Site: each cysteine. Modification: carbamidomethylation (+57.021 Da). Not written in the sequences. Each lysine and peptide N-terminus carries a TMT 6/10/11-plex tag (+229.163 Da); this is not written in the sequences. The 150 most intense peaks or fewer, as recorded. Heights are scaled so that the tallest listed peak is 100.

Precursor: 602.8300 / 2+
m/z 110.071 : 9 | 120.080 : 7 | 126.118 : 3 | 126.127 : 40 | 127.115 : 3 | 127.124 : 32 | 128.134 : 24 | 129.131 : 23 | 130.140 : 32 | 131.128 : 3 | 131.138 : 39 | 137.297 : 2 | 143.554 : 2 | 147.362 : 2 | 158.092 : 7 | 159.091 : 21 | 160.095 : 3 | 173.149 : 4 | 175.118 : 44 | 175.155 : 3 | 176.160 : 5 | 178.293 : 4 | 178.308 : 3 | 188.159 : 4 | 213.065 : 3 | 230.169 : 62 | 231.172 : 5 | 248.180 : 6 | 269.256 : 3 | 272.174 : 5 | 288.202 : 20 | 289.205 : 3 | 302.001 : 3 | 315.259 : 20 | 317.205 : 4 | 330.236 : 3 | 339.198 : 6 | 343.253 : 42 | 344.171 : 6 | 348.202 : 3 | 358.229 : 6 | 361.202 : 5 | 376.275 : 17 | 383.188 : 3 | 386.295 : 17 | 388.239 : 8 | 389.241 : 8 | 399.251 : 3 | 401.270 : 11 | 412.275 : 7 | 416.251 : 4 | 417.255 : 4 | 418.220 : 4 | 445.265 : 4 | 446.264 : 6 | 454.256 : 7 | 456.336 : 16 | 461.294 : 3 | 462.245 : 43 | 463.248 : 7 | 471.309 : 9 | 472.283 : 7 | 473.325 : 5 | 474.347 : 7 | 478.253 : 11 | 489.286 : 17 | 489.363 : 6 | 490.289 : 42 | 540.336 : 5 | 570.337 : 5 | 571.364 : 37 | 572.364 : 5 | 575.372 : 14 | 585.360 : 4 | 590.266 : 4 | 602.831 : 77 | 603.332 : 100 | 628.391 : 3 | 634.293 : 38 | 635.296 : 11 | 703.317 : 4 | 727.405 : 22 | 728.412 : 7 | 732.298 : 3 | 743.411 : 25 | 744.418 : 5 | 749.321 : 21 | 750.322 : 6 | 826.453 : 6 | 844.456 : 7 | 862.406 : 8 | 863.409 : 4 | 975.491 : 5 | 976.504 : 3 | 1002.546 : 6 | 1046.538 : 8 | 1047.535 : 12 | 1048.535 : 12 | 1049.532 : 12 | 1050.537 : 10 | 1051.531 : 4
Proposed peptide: LLN(deam)GDTWR
Estimated confidence: very strong
Next best: none
Modified residues: deamidation on N3
Elemental formula: C51[13C]4H86N13[15N]O16
Theoretical neutral mass: 1203.6451 Da
Mass error: +0.3 ppm
Explained intensity: 64%
Bond coverage: 7 of 7
Source protein: Tumor necrosis factor receptor superfamily member 16 (Ngfr, Q9Z0W1)
Order not fixed by the main ion series: none
Peak identities: 603.33 = prec(2+) M+1, 602.83 = prec(2+), 230.17 = cleaved tag, 175.12 = y1, 462.25 = y3, 343.25 = b1, 126.13 = reporter, 131.14 = reporter, 634.29 = y5, 571.36 = b3, 130.14 = reporter, 127.12 = reporter, 743.41 = b5, 128.13 = reporter, 129.13 = reporter, 749.32 = y6, 159.09 = W immonium, 315.26 = a1, 456.34 = b2, 635.30 = y5 M+1, 862.41 = y7, 463.25 = y3 M+1, 158.09 = y1-NH3, 844.46 = b6, 344.17 = y2-NH3, 750.32 = y6 M+1, 826.45 = b6-H2O, 572.36 = b3 M+1, 231.17 = cleaved tag M+1, 361.20 = y2, 744.42 = b5 M+1, 863.41 = y7 M+1, 732.30 = y6-NH3, 628.39 = b4, 126.12 = reporter, 160.10 = W immonium M+1

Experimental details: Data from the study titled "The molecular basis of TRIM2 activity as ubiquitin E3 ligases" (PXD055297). Organisms in this study: Homo sapiens and Mus musculus. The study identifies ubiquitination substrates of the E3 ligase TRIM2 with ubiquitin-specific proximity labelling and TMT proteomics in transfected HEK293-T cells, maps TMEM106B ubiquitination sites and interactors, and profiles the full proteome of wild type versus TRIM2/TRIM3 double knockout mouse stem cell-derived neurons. The sample: method: TMT isobaric labelling, high pH reversed-phase fractionation, nanoLC-MS/MS DDA; fraction: fraction 11. Peptides were generated by digestion with trypsin. Acquired with HCD fragmentation.